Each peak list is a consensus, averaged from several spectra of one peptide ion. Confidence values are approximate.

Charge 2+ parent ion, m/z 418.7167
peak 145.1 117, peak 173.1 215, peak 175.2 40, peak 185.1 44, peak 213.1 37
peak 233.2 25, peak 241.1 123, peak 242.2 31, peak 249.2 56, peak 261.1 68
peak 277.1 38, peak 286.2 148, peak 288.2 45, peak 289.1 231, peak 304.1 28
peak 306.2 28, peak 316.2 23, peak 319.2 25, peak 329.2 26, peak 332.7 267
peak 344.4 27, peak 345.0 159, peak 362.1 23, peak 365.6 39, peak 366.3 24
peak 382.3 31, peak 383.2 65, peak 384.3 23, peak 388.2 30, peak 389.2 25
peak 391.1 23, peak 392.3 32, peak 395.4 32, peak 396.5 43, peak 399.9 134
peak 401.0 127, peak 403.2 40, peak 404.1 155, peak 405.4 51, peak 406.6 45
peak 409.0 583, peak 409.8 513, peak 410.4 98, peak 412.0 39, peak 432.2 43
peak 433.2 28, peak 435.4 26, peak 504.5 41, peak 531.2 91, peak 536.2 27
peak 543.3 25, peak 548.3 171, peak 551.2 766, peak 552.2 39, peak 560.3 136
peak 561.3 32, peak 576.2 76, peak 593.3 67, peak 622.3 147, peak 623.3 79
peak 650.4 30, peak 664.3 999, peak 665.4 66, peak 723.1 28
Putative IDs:
- TAIFDNR, secure
Elemental formula: C36H57N11O12
Theoretical neutral mass: 835.4188 Da
Intensity explained: 47%
Bond coverage: 5 of 6
Species: Schizosaccharomyces pombe
Peaks accounted for:
145.1,a2
173.1,b2
175.2,y1
286.2,b3
289.1,y2
332.7,y5²⁺
404.1,y3
548.3,b5
551.2,y4
552.2,y4 13C
664.3,y5
665.4,y5 13C

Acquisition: Material from Schizosaccharomyces pombe was analysed. These are CID spectra. Fragment m/z values are accurate only to about 0.5.